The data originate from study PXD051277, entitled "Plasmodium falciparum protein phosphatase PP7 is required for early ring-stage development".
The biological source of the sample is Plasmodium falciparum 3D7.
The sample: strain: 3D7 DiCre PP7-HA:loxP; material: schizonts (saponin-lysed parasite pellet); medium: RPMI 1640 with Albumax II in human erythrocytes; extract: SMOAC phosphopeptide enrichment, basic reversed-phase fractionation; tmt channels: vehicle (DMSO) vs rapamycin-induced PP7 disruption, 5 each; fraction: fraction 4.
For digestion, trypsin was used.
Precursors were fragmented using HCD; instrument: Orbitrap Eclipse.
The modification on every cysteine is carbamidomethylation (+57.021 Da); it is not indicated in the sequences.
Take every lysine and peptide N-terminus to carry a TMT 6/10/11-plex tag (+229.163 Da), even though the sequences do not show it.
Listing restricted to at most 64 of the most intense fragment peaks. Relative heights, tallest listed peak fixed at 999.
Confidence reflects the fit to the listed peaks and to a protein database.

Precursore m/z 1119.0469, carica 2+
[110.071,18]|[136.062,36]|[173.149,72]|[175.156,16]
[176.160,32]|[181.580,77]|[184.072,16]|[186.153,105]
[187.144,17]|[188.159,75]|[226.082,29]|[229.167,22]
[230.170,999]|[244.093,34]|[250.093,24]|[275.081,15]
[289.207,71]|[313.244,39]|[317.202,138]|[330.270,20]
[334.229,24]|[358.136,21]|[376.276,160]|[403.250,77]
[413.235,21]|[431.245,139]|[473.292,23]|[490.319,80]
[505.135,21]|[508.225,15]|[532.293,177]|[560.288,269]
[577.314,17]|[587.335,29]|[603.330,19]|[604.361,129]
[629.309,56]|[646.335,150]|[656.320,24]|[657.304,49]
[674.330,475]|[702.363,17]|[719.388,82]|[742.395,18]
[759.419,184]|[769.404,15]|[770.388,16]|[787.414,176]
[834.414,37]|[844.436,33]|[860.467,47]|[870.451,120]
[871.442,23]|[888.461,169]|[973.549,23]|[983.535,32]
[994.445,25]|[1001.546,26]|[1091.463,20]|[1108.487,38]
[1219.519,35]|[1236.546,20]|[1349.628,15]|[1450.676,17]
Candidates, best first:
#1 SNENITIQNCDDNNK (confidence 99%)
Modified residues: only the fixed ones; Elemental formula: C84[13C]8H151N25[15N]2O35S; Monoisotopic mass: 2236.0796 Da; Share of listed intensity explained: 85%; Bond coverage: 14 of 14; Source protein: Sox C-terminal domain-containing protein (PF3D7_1138000, Q8IHY4); Protein positions: 574-588; Taxon: Plasmodium falciparum; Measured neutral mass: 2236.079 Da; Residues whose order the peaks leave open: none
Assigned peaks:
| m/z | ion |
|---|---|
| 226.082 | int. NE-H2O |
| 230.170 | cleaved tag |
| 244.093 | int. NE |
| 275.081 | int. NC |
| 289.207 | a(1) |
| 317.202 | b(1) |
| 358.136 | int. NEN |
| 376.276 | y(1) |
| 403.250 | a(2) |
| 413.235 | b(2)-H2O |
| 431.245 | b(2) |
| 473.292 | y(2)-NH3 |
| 490.319 | y(2) |
| 505.135 | int. NCDD |
| 532.293 | a(3) |
| 560.288 | b(3) |
| 587.335 | y(3)-NH3 |
| 604.361 | y(3) |
| 646.335 | a(4) |
| 656.320 | b(4)-H2O |
| 657.304 | b(4)-NH3 |
| 674.330 | b(4) |
| 702.363 | y(4)-NH3 |
| 719.388 | y(4) |
| 759.419 | a(5) |
| 769.404 | b(5)-H2O |
| 770.388 | b(5)-NH3 |
| 787.414 | b(5) |
| 834.414 | y(5) |
| 860.467 | a(6) |
| 870.451 | b(6)-H2O |
| 871.442 | b(6)-NH3 |
| 888.461 | b(6) |
| 973.549 | a(7) |
| 983.535 | b(7)-H2O |
| 994.445 | y(6) |
| 1001.546 | b(7) |
| 1091.463 | y(7)-NH3 |
| 1108.487 | y(7) |
| 1219.519 | y(8)-NH3 |
| 1236.546 | y(8) |
| 1349.628 | y(9) |
| 1450.676 | y(10) |